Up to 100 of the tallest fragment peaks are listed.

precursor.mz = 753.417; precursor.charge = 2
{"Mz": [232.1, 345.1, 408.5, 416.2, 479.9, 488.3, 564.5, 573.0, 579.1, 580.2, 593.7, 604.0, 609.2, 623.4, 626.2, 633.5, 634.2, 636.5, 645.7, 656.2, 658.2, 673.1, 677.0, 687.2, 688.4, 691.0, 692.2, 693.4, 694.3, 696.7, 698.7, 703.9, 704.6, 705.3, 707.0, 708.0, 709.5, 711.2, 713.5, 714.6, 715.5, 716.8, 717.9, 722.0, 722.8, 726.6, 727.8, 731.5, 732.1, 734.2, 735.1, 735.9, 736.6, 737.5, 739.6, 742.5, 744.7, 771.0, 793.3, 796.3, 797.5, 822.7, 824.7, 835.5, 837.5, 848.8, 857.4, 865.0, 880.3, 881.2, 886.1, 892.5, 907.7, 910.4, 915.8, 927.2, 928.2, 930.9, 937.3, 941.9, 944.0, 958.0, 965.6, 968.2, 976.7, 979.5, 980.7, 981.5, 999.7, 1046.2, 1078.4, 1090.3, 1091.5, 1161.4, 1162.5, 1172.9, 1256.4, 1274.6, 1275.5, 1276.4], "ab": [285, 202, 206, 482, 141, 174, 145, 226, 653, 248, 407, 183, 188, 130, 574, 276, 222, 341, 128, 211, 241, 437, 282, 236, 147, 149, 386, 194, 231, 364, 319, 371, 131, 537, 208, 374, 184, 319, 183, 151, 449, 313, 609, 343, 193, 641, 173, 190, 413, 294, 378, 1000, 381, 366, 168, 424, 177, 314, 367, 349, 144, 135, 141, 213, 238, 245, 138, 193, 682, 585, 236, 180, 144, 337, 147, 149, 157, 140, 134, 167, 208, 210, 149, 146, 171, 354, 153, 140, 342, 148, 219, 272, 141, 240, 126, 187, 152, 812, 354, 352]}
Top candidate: DIAQVVSTLYALGR
Estimated confidence: high
Elemental formula: C67H112N18O21; Calculated monoisotopic mass: 1504.8249 Da; Explained intensity: 25%; Cleavages seen: 10 of 13; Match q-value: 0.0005; Measured neutral mass: 1504.819 Da; Order taken from the database: D1-A3, G13-R14
Labelled peaks:
| m/z | ion |
|---|---|
| 232.1 | y2+ |
| 345.1 | y3+ |
| 416.2 | y4+ |
| 579.1 | y5+ |
| 580.2 | y5+ isotope |
| 604.0 | y11++ |
| 609.2 | b6-NH3+ |
| 626.2 | b6+ |
| 692.2 | y6+ |
| 793.3 | y7+ |
| 880.3 | y8+ |
| 927.2 | b9+ |
| 979.5 | y9+ |
| 980.7 | y9+ isotope |
| 1078.4 | y10+ |
| 1090.3 | b10+ |
| 1091.5 | b10+ isotope |
| 1161.4 | b11+ |
| 1162.5 | b11+ isotope |
| 1274.6 | b12+ |
| 1275.5 | b12+ isotope |

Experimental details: Derived from Pieris rapae rapae. Recorded for this sample: health: wild-caught adult male. The protease used was trypsin. The measurements used Orbitrap Fusion Lumos as the mass spectrometer and CID for fragmentation. Fragment m/z values are accurate only to about 0.5.